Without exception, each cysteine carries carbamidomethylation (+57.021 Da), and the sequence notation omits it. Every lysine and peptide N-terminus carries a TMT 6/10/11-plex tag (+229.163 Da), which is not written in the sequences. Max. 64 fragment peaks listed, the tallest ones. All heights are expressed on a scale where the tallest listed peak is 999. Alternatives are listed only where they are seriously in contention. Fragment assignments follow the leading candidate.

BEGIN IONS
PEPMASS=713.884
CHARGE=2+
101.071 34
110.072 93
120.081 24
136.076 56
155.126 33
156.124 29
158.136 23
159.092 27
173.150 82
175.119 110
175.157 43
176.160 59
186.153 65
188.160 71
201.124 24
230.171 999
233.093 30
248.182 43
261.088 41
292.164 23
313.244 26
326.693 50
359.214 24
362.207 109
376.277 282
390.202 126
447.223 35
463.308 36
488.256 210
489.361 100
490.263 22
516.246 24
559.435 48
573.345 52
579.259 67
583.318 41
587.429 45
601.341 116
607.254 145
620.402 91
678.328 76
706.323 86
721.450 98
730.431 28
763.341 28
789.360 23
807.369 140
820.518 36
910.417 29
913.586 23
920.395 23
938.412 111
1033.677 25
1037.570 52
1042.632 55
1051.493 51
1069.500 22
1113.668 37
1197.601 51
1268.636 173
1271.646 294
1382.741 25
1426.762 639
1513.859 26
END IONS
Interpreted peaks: 376.277: y1 | 489.361: y2 | 620.402: y3 | 721.450: y4 | 820.518: y5 | 1037.570: y7 | 390.202: b1 | 447.223: b2 | 607.254: b3 | 706.323: b4 | 807.369: b5 | 938.412: b6 | 1051.493: b7 | 789.360: b5-H2O | 920.395: b6-H2O | 362.207: a1 | 579.259: a3 | 678.328: a4 | 910.417: a6 | 1426.762: precursor | 230.171: intact tag
Leading candidate: CGCVTMLK, 99%
Share of listed intensity explained: 58%
Bonds covered: 7 of 7
Protein match: Mediator of RNA polymerase II transcription subunit 16 (MED16, Q9Y2X0)
Residues: 801-808
Species: Homo sapiens
Observed mass: 1425.753 Da
Order taken from the database: none

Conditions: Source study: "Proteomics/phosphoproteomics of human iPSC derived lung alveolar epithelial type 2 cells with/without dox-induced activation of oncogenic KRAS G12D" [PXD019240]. The sample was obtained from Homo sapiens. Recorded for this sample: strain: iPSC line with NKX2-1 GFP and SFTPC tdTomato reporters; material: iPSC-derived alveolar epithelial type 2 cells; genotype: doxycycline-inducible KRAS G12D in AAVS1; extract: whole proteome; tmt mix: doxycycline vs vehicle. Proteins were proteolysed with trypsin. The peptides were measured on Q Exactive HF-X. Where isotope peaks gave a fragment's charge, it was converted to its singly charged m/z.